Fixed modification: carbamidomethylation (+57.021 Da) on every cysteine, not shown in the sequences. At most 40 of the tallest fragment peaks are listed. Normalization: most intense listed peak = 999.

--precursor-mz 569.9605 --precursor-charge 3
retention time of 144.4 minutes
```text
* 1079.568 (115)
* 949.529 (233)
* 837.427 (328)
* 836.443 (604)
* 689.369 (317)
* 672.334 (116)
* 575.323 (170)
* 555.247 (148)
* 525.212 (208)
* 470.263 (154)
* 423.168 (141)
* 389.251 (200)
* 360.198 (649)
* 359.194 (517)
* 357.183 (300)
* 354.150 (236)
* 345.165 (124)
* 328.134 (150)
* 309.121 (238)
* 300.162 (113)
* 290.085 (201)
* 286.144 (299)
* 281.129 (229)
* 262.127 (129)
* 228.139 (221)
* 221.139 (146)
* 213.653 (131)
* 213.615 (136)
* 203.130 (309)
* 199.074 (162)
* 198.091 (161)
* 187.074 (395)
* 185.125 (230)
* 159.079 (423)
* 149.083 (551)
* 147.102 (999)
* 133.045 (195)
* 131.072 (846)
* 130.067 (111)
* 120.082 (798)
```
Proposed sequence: DAVALCELFNWLEK [99%]
Modifications: only the fixed ones | Formula: C78H118N18O23S | Theoretical neutral mass: 1706.8338 Da | Matched intensity: 36% | Cleavages seen: 9 of 13 | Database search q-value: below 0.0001 | Protein: Xaa-Pro aminopeptidase 1 (XPNPEP1, Q9NQW7) | Location: 337-350 | Order taken from the database: D1-A2, C6-E7, L12-K14
What each peak is:
120.08 → F immonium
133.05 → C(cam) immonium
159.08 → a2
187.07 → b2
286.14 → b3
345.17 → int(ALC)
357.18 → b4
389.25 → y3
470.26 → b5
575.32 → y4
689.37 → y5
836.44 → y6
949.53 → y7

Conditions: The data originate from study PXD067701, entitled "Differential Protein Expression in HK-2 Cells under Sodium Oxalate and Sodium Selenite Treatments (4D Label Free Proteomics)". Sample organism: Homo sapiens. Protease for the digest: trypsin. Mass spectrometer Q Exactive, fragmentation HCD.